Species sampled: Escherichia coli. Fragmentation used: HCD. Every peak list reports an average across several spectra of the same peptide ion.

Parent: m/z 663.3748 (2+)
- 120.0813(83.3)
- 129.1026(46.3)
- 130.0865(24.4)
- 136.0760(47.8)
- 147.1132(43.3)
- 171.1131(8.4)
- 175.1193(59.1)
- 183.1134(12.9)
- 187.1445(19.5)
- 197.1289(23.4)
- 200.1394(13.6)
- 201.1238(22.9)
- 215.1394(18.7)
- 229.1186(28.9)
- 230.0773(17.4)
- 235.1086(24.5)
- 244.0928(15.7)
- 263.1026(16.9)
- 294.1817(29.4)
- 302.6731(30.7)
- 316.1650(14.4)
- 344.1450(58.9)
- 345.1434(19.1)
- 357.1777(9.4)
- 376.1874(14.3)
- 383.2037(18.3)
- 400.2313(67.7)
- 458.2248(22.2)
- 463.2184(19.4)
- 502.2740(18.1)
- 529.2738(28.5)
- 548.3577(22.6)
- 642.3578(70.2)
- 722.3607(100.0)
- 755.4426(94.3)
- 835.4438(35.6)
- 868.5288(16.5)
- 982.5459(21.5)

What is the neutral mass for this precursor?
1324.735 Da, found by subtracting 1.00728 from the m/z and multiplying the difference by 2.

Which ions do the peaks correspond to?
175.1193 y(1) | 400.2313 y(4) | 529.2738 y(5) | 642.3578 y(6) | 755.4426 y(7) | 868.5288 y(8) | 215.1394 b(2) | 458.2248 b(4) | 383.2037 y(4)-NH3 | 197.1289 b(2)-H2O | 187.1445 a(2) | 345.1434 int(TEN) | 357.1777 int(ENI)

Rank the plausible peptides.
LTENIILEPAGR
Certainty: 99%

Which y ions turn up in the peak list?
y1, y4, y5, y6, y7 and y8.